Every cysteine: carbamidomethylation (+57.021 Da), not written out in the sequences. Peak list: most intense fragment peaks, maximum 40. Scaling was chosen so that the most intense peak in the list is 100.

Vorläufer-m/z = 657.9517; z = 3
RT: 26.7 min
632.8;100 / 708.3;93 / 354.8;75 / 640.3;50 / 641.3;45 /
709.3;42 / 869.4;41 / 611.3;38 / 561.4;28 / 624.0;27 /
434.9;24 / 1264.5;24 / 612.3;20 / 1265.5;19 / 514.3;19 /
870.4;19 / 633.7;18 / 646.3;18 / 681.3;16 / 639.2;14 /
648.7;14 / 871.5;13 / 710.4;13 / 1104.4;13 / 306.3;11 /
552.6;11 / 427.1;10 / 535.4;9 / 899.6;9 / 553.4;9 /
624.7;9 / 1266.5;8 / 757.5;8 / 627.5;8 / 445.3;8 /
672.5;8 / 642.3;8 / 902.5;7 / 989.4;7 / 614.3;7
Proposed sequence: GMHVQEYGSDCPPPNQR
Certainty: 0.99
Theoretical neutral mass: 1970.8363 Da
Precursor mass error: -1.5 ppm
Matched intensity: 60%
Backbone bonds with an ion: 8 of 16
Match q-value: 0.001
Species: Homo sapiens
Neutral mass: 1970.833 Da
Stretches of unproven order: M2-G8, P14-Q16
Peak labels: y4 (514.3); y5 (611.3); y5++ (306.3); y6 (708.3); y6++ (354.8); y7++ (434.9); y16+++ (639.2); b8 (902.5); b9 (989.4); b10 (1104.4); b10++ (552.6); b11 (1264.5); b11++ (632.8); b12++ (681.3); b16++ (899.6); b12-H2O++ (672.5); y5 iso1 (612.3); y6 iso1 (709.3); b11 iso1 (1265.5)

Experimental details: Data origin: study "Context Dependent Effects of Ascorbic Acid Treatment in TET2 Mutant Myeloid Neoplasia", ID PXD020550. The sample under study is from Homo sapiens. The study examines how ascorbic acid restores TET2 dioxygenase activity in TET2-mutant myeloid neoplasia and how lysine acetylation of TET2 modulates this effect. These runs are LC-MS/MS analyses of TET2 protein, ectopically expressed in HEK293T cells and immunoprecipitated, to map lysine acetylation sites. Enzyme: trypsin. Data were collected with CID fragmentation on LTQ Orbitrap Elite. MS2 resolution: low (0.5 m/z tolerance).